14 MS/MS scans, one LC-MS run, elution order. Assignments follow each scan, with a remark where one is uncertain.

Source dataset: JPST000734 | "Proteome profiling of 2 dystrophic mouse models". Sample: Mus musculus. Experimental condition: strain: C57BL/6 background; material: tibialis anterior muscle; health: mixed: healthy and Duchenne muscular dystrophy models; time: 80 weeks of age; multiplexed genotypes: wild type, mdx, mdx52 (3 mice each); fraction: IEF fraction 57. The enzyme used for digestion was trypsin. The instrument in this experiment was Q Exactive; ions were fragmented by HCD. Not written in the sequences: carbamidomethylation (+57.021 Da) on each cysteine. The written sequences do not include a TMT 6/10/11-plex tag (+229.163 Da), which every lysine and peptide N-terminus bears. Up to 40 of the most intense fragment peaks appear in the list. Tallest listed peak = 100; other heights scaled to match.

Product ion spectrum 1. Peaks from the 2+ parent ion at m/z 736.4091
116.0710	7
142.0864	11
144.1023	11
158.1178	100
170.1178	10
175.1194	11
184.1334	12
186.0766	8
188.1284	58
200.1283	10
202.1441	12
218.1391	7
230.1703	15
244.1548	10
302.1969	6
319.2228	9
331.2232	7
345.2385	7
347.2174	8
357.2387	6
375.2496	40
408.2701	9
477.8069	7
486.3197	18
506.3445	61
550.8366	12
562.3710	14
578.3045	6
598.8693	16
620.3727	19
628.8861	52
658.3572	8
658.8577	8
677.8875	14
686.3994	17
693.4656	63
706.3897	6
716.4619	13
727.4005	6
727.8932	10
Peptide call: no confident match

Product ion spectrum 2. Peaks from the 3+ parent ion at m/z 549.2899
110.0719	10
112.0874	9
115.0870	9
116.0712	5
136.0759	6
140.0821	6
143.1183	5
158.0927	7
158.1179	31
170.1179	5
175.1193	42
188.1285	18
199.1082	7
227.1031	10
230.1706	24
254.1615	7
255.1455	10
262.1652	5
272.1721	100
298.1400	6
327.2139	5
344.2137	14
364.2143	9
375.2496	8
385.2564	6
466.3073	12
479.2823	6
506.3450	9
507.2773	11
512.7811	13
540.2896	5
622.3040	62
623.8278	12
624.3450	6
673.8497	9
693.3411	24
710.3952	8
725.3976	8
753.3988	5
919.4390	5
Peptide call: NYDAPEAVREPR
Reliability: 99%
Runners-up: none in contention
Monoisotopic mass: 1644.8423 Da | Mass error: +3.4 ppm
Annotation:
- 272.17: y2
- 622.30: b3
- 175.12: y1
- 693.34: b4
- 230.17: intact tag
- 344.21: b1
- 512.78: y9 2+
- 507.28: b2
- 227.10: int. PE
- 255.15: y2-NH3
- 112.09: immonium R-NH3
- 364.21: y6 2+
- 710.40: y6-NH3
- 254.16: y2-H2O
- 158.09: y1-NH3
- 199.11: int. PE-CO
- 298.14: int. APE
- 136.08: immonium Y
- 479.28: a2
- 540.29: y4-NH3
- 919.44: b6
- 327.21: int. AVR

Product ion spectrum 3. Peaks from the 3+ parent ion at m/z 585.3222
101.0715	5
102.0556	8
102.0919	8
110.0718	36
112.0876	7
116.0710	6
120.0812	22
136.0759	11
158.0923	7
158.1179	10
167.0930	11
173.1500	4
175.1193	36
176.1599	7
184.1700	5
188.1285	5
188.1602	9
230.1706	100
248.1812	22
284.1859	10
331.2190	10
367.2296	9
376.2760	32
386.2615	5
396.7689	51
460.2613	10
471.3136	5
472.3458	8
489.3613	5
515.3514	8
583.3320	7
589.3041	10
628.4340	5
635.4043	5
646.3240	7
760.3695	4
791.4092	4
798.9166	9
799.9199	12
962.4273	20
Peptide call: TEEGNSDFLKR
Reliability: 99%
Runners-up: none in contention
Monoisotopic mass: 1752.9412 Da | Mass error: +2.0 ppm
Annotation:
- 230.17: intact tag
- 396.77: y4 2+
- 175.12: y1
- 120.08: immonium F
- 962.43: b7
- 460.26: b2
- 331.22: b1
- 589.30: b3
- 515.35: y2-NH3
- 102.06: immonium E
- 646.32: b4
- 583.33: y8 2+
- 112.09: immonium R-NH3
- 158.09: y1-NH3
- 628.43: y3-NH3
- 760.37: b5

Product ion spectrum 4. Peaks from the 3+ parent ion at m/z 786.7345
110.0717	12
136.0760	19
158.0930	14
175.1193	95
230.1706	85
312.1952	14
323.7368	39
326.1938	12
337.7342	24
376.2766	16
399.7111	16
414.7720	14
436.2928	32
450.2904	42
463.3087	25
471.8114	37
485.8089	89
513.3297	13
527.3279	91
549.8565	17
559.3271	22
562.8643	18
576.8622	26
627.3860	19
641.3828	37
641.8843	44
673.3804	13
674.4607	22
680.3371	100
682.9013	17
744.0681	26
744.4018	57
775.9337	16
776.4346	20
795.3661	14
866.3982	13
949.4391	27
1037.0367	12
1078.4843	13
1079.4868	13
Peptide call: SKPGAAM(+15.99)VEM(+15.99)ADGYAVDR
Reliability: 99%
Runners-up: none in contention
Monoisotopic mass: 2357.1761 Da | Mass error: +2.4 ppm
Annotation:
- 680.34: y6
- 175.12: y1
- 485.81: b6 2+
- 230.17: intact tag
- 450.29: b5 2+
- 949.44: y9-CH4SO
- 337.73: b2 2+
- 559.33: b7 2+
- 674.46: b2
- 136.08: immonium Y
- 414.77: b4 2+
- 158.09: y1-NH3
- 795.37: y7
- 1079.49: y10-CH4SO 13C
- 673.38: b9 2+
- 1078.48: y10-CH4SO
- 866.40: y8

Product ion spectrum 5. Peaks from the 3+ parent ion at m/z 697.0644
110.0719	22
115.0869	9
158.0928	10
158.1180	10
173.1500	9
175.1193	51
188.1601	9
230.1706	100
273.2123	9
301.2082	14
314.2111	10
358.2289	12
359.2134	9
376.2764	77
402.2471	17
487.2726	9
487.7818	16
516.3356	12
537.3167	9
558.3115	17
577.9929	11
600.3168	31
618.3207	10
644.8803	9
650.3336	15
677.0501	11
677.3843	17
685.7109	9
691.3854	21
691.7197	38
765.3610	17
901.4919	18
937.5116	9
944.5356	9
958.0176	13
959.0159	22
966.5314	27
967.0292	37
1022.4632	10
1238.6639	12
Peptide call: EKEEVIRESENIR
Reliability: 99%
Runners-up: none in contention
Monoisotopic mass: 2088.1581 Da | Mass error: +6.4 ppm
Annotation:
- 230.17: intact tag
- 175.12: y1
- 691.72: precursor-NH3 3+ 13C
- 600.32: y5-H2O
- 691.39: precursor-NH3 3+
- 901.49: b11 2+
- 402.25: y3
- 558.31: y9 2+
- 487.78: b4 2+
- 618.32: y5
- 158.09: y1-NH3
- 359.21: b1
- 537.32: b5 2+

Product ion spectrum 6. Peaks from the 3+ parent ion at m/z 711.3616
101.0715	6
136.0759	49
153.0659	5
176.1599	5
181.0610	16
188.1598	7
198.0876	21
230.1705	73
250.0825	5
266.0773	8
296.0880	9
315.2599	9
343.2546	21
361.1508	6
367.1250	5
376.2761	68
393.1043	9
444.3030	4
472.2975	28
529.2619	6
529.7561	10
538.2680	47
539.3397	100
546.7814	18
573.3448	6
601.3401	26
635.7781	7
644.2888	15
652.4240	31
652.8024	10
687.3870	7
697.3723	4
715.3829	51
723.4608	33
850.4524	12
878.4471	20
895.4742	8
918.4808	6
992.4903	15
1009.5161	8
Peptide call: no confident match

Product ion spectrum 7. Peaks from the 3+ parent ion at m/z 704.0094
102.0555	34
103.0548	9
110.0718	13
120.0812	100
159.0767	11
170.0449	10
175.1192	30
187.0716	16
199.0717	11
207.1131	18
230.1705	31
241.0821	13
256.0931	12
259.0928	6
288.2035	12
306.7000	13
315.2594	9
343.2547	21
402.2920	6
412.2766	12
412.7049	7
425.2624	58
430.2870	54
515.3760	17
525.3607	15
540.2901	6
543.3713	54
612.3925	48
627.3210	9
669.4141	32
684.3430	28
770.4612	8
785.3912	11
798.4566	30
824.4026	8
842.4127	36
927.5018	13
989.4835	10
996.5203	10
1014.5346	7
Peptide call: unassigned

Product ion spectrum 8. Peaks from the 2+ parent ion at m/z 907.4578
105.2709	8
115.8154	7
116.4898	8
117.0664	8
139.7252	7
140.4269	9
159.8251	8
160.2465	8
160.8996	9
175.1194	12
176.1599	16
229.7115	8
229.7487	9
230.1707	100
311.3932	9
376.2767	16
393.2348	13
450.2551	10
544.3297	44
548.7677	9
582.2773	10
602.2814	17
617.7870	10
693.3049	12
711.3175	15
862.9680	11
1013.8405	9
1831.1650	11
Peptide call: unassigned

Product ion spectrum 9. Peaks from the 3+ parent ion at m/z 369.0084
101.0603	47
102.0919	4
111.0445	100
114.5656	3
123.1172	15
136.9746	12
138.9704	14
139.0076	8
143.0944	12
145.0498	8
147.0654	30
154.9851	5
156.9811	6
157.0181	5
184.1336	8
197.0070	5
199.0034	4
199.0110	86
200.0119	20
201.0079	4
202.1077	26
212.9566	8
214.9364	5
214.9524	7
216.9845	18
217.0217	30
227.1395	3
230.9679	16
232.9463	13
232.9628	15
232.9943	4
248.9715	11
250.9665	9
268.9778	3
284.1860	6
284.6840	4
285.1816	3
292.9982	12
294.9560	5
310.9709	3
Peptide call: no confident match

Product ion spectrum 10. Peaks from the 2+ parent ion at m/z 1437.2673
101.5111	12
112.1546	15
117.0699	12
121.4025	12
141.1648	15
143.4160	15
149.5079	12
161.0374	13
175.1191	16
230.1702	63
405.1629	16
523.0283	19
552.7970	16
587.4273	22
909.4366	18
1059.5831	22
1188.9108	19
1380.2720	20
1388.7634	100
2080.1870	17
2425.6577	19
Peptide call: not identified

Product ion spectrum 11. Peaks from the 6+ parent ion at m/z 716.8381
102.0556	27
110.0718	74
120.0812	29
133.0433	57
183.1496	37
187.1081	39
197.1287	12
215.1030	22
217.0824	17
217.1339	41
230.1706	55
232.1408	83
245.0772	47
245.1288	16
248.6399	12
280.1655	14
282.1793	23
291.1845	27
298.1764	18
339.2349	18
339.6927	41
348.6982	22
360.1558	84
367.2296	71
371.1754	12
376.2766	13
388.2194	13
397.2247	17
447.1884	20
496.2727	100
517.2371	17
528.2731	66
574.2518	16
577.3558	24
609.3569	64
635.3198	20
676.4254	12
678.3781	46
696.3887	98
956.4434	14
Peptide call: HEISPFDVDEICPISLHEMQAHIFHM(+15.99)ENLSM(+15.99)DGR
Reliability: 25%
Runners-up: HEISPFDVDEICPISLHEM(+15.99)QAHIFHM(+15.99)ENLSMDGR, 20%; HEISPFDVDEICPISLHEM(+15.99)QAHIFHMENLSM(+15.99)DGR, 10%; something else, 45%
Annotation (first sequence):
- 496.27: b2
- 696.39: b4
- 360.16: int. PFD
- 232.14: y2
- 110.07: immonium H
- 367.23: b1
- 528.27: b7 2+
- 609.36: b3
- 133.04: immonium C(cam)
- 230.17: intact tag
- 245.08: int. DE
- 678.38: b4-H2O
- 217.13: int. PF-CO
- 339.69: b4-H2O 2+
- 187.11: int. DV-CO
- 120.08: immonium F
- 102.06: immonium E
- 348.70: b4 2+
- 215.10: int. DV
- 635.32: b9 2+
- 447.19: int. SPFD
- 298.18: int. ISP
- 339.23: a1
- 217.08: int. DE-CO
- 397.22: b5 2+
- 517.24: y5-CH4SO
- 574.25: int. PFDVD
- 245.13: int. PF
- 280.17: int. ISP-H2O
- 388.22: b5-H2O 2+
- 371.18: int. ICP
- 248.64: b2 2+

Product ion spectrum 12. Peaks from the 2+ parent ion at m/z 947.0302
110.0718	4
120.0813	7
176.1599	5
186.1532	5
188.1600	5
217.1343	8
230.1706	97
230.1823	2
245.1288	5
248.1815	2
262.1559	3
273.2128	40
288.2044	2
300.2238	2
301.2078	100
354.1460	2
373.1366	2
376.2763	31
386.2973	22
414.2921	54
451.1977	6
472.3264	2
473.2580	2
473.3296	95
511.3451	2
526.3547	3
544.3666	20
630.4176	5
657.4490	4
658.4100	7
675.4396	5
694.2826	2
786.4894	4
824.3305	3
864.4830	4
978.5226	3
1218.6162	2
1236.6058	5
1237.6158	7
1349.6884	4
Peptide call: DLASHPEQELAPK
Reliability: 80%
Runners-up: something else, 20%
Annotation:
- 230.17: intact tag
- 473.33: y2
- 376.28: y1
- 544.37: y3
- 1237.62: b9 13C
- 1236.61: b9
- 657.45: y4
- 786.49: y5
- 1349.69: b10
- 110.07: immonium H
- 526.35: y3-H2O

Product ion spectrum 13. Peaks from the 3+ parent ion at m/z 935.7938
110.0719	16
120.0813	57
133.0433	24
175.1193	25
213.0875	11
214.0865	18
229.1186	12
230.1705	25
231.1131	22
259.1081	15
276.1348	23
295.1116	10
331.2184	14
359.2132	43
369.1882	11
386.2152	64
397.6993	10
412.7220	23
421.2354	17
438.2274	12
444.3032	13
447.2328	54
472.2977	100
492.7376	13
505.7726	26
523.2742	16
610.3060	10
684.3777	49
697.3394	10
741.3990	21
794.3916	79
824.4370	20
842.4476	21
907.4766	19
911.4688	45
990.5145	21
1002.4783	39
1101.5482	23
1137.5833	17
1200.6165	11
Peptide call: ELPDGTCVVEFQFM(+15.99)LPSSHPNR
Reliability: 99%
Runners-up: none in contention
Monoisotopic mass: 2804.3465 Da | Mass error: +4.7 ppm
Annotation:
- 472.30: b2
- 794.39: y7
- 386.22: y3
- 120.08: immonium F
- 684.38: b4
- 359.21: b1
- 1002.48: b7
- 175.12: y1
- 230.17: intact tag
- 133.04: immonium C(cam)
- 1101.55: b8
- 276.13: int. FQ
- 741.40: b5
- 990.51: y9-CH4SO
- 842.45: b6
- 824.44: b6-H2O
- 907.48: y8
- 1137.58: y10-CH4SO
- 110.07: immonium H
- 523.27: y4
- 331.22: a1
- 444.30: a2
- 229.12: int. VE
- 369.19: y3-NH3
- 213.09: int. PD
- 1200.62: b9
- 610.31: y5
- 397.70: y7 2+
- 697.34: y6
- 295.11: int. FM(+15.99)

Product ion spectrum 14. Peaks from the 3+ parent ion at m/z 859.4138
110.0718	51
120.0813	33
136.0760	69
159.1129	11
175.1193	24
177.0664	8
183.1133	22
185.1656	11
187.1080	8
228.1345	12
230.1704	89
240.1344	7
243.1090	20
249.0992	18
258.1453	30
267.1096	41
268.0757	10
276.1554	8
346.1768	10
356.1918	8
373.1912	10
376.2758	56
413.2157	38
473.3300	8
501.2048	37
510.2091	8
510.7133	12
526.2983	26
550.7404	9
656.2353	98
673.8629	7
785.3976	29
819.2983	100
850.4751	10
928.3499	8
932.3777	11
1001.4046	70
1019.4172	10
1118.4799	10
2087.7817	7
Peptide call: no reliable match